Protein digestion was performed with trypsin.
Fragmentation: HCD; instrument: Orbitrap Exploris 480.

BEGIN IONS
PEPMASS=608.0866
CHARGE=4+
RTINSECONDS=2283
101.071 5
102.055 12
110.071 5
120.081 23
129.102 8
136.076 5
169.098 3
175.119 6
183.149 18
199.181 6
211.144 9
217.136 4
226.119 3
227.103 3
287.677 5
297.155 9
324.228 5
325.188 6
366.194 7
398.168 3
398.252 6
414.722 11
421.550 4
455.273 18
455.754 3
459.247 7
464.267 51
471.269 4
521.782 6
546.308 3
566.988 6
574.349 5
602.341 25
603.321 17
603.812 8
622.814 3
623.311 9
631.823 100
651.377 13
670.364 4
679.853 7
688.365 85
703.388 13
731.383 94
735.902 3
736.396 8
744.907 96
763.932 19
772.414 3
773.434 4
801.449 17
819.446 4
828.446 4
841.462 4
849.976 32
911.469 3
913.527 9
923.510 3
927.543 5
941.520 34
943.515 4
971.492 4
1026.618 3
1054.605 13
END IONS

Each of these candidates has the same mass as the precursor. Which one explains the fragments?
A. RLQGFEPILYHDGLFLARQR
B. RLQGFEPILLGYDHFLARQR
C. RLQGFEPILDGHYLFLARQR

The answer is B, RLQGFEPILLGYDHFLARQR. Matching b and y ions: 17 for A, 20 for B and 17 for C.

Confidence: 99%
Ion assignments: 175.119 -> y1 +R; 464.267 -> y7++; 521.782 -> y8++ +D; 631.823 -> y10++ +GY; 421.550 -> y10+++; 688.365 -> y11++ +L; 459.247 -> y11+++; 744.907 -> y12++ +L; 801.449 -> y13++ +I; 849.976 -> y14++ +P; 566.988 -> y14+++; 398.252 -> b3 +RLQ; 455.273 -> b4 +G; 602.341 -> b5 +F; 731.383 -> b6 +E; 366.194 -> b6++; 414.722 -> b7++ +P; 941.520 -> b8 +I; 471.269 -> b8++; 1054.605 -> b9 +L; 455.754 -> y7-NH3++; 622.814 -> y10-H2O++; 623.311 -> y10-NH3++; 679.853 -> y11-NH3++; 735.902 -> y12-H2O++; 736.396 -> y12-NH3++; 841.462 -> y14-NH3++; 923.510 -> b8-H2O; 574.349 -> a5; 703.388 -> a6; 913.527 -> a8; 183.149 -> int. PI-CO; 211.144 -> int. PI; 227.103 -> int. EP; 324.228 -> int. PIL; 101.071 -> Imm-Q; 102.055 -> Imm-E; 110.071 -> Imm-H; 120.081 -> Imm-F; 136.076 -> Imm-Y